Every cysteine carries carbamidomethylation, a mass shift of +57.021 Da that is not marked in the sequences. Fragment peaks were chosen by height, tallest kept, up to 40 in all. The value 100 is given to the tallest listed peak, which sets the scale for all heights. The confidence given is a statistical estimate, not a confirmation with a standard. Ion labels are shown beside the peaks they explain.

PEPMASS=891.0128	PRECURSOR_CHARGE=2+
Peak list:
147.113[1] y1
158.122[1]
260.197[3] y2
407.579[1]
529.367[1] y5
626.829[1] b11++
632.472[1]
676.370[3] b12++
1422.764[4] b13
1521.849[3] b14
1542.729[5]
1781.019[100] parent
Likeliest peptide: TELLQRPGIEDVAVLK
Confidence: probable, 90%
Mods: none
Mass error: +0.9 ppm
Intensity explained: 93%
Cleavages seen: 5 of 15
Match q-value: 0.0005
From protein: Early endosome antigen 1 (EEA1, Q15075)
Organism: Homo sapiens
Order not fixed by the main ion series: T1-D11

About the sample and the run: Taxonomy: Homo sapiens. The sample: strain: HEK293; material: nuclear extract; extract: biotinylated RNA oligonucleotide pull-down. Protease: trypsin. Instrument = Q Exactive. The peak lists were processed by MaxQuant, which moves fragments of known charge to their 1+ m/z.